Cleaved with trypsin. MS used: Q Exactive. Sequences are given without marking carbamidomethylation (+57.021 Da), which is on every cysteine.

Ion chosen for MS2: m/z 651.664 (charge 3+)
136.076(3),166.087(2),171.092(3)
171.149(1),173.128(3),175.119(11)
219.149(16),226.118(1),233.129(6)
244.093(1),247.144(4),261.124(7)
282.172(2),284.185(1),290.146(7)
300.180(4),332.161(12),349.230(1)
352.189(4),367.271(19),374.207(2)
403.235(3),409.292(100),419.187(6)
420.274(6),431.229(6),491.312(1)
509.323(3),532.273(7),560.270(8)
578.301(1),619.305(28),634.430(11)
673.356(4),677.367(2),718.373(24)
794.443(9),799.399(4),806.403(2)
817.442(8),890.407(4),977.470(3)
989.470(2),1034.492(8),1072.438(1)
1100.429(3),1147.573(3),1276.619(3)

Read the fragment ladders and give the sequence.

The precursor has m/z 651.664 and charge 3+, which gives a neutral mass of 1951.970 Da.

y ladder, starting at 19.018 for water plus a proton, read from the C-terminus:
y1 175.119: +156.101 = R
y2 290.146: +115.027 = D
y3 419.187: +129.041 = E
y4 532.273: +113.086 = L/I
y5 619.305: +87.032 = S
y6 718.373: +99.068 = V
y7 817.442: +99.069 = V
y8 977.470: +160.028 = C(+57.02)
y9 1034.492: +57.022 = G
y10 1147.573: +113.081 = L/I
y11 1276.619: +129.046 = E
Gap from the last y ion to MH+: 676.36 = residues left unassigned

The b series goes from the N-terminus, and its starting value is a proton (1.007):
b2 247.144: +246.137 = possibly F + V (order not shown)
b(n) 578.301: +331.157 = residues left unassigned
b(n) 677.367: +99.066 = V
b(n) 806.403: +129.036 = E

The steps fix <gap 246.137><gap 331.157>VELGCVVSLEDR, where a mass stands for residues that they leave open. Mass does not tell L from I, so L stands for either.

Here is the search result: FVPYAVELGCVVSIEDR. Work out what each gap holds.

246.137 Da is FV, whose residues add up to 246.137.
331.157 Da is PYA, whose residues add up to 331.153.
The peptide's calculated mass is 1951.971 Da.

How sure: 99%
Annotation: 136.076 is Imm-Y | 175.119 is y1 | 219.149 is a2 | 247.144 is b2 | 290.146 is y2 | 332.161 is int(PYA) | 419.187 is y3 | 431.229 is int(VPYA) | 532.273 is y4 | 560.270 is int(PYAVE) | 578.301 is b5 | 619.305 is y5 | 673.356 is int(PYAVEL) | 677.367 is b6 | 718.373 is y6 | 806.403 is b7 | 817.442 is y7 | 977.470 is y8 | 1034.492 is y9 | 1147.573 is y10 | 1276.619 is y11